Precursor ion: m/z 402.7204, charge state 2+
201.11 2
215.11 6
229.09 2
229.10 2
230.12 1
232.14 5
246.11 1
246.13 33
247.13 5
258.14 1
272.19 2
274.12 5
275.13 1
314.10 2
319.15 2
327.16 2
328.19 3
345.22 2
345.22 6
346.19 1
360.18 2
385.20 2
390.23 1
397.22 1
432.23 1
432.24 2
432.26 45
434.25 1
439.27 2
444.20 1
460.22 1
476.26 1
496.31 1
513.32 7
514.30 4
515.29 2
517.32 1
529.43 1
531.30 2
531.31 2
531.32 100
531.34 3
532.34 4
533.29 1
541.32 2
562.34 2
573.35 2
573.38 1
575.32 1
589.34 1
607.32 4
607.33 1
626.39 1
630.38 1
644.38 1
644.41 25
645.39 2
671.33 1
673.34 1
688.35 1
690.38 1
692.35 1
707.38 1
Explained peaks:
y2+ +GR	232.14
y3+ +I	345.22
y4+ +S	432.26
y5+ +V	531.32
y6+ +L	644.41
b2+ +C(cam)L	274.12
b4+ +VS	460.22
y2-NH3+	215.11
y3-NH3+	328.19
y5-H2O+	513.32
y5-NH3+	514.30
y6-H2O+	626.39
a2+	246.13
Peptide candidates:
  C(cam)LVSIGR | confident
Mods: carbamidomethylation on C1; Formula: C33H61N11O10S; Calculated monoisotopic mass: 803.4324 Da; Mass error: -7.6 ppm; Explained intensity: 74%; Cleavages seen: 5 of 6; Protein: Dihydrolipoyl dehydrogenase (NEF87_001197, A0ABY6HN38); Position in protein: 289-295; Organism: Candidatus Lokiarchaeum; Residues the ladder does not order: G6-R7

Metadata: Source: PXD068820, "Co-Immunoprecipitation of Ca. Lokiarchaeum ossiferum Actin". In terms of species, the sample is from Candidatus Lokiarchaeum ossiferum. Mild formaldehyde crosslinking, detergent lysis, anti-Lokiactin or IgG magnetic-bead IP; on-bead LysC/trypsin digestion, C18 StageTips; nanoLC (Aurora C18, 60 min gradient) on timsTOF HT in DDA-PASEF mode; FragPipe label-free quantification. The sample: material: formaldehyde-crosslinked cell lysate; treatment: anti-Lokiactin antibody pull-down; extract: immunoprecipitation, on-bead digest. Protease for the digest: trypsin. The spectra were recorded on timsTOF HT.